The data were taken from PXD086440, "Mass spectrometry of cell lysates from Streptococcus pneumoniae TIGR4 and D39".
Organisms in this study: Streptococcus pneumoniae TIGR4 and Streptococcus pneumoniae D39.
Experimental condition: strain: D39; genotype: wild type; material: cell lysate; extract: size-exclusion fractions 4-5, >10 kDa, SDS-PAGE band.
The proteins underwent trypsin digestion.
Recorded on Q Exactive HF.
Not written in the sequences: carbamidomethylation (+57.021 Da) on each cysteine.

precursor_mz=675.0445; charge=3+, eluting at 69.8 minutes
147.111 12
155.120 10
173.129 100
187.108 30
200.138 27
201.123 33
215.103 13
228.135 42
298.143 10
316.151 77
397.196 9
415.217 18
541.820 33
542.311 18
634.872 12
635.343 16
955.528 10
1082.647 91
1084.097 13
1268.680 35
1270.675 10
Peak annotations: {"147.111": "y1", "1082.647": "y10", "541.820": "y10++", "1268.680": "y12", "201.123": "b2", "316.151": "b3", "415.217": "b4", "298.143": "b3-H2O", "173.129": "a2", "187.108": "internal DV-CO", "200.138": "internal LN-CO", "215.103": "internal DV", "228.135": "internal LN"}
Peptide: SIDVLNIGEPANSRPVTIK - 90%
Error: +0.4 ppm
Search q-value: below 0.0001
Protein match: Mannose-6-phosphate isomerase (manA, A0A0H2ZPC2)
Protein positions: 212-230